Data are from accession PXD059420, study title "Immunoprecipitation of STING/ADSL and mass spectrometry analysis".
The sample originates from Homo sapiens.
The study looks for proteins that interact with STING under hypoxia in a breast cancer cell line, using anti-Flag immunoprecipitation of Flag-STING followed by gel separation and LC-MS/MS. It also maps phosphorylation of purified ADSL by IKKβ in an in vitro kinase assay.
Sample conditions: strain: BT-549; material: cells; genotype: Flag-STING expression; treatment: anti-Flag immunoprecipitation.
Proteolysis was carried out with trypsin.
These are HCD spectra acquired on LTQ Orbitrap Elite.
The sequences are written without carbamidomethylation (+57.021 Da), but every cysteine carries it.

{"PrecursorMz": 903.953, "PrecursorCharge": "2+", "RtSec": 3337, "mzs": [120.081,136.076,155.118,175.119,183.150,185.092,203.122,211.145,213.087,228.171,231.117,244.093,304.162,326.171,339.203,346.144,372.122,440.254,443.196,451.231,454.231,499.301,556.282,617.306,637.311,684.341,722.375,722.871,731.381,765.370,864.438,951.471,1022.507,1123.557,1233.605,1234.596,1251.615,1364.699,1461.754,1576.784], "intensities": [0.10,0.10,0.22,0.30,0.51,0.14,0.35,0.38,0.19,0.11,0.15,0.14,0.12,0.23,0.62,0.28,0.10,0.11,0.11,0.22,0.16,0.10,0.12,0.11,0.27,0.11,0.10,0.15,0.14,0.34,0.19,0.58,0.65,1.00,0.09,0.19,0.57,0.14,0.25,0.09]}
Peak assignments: 175.119: y1 +R; 304.162: y2 +E; 451.231: y3 +F; 637.311: y4 +W; 765.370: y5 +Q; 864.438: y6 +V; 951.471: y7 +S; 1022.507: y8 +A; 1123.557: y9 +T; 1251.615: y10 +Q; 1364.699: y11 +L; 1461.754: y12 +P; 731.381: y12^2+; 1576.784: y13 +D; 231.117: b2 +VM; 346.144: b3 +D; 443.196: b4 +P; 556.282: b5 +L; 684.341: b6 +Q; 1233.605: y10-H2O; 1234.596: y10-NH3; 617.306: y10-H2O^2+; 722.375: y12-H2O^2+; 722.871: y12-NH3^2+; 203.122: a2; 183.150: internal-PL-CO; 185.092: internal-DP-CO; 211.145: internal-PL; 213.087: internal-DP; 326.171: internal-DPL; 339.203: internal-PLQ; 440.254: internal-PLQT; 454.231: internal-DPLQ; 120.081: imm(F)
Candidate: VMDPLQTASVQWFER
Probability correct: 0.99
Close rivals: -
Modifications: none | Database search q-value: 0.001 | Protein match: Adenylosuccinate lyase (ADSL, P30566) | Location: 315-329 | Protein's organism: Homo sapiens | Observed mass: 1805.891 Da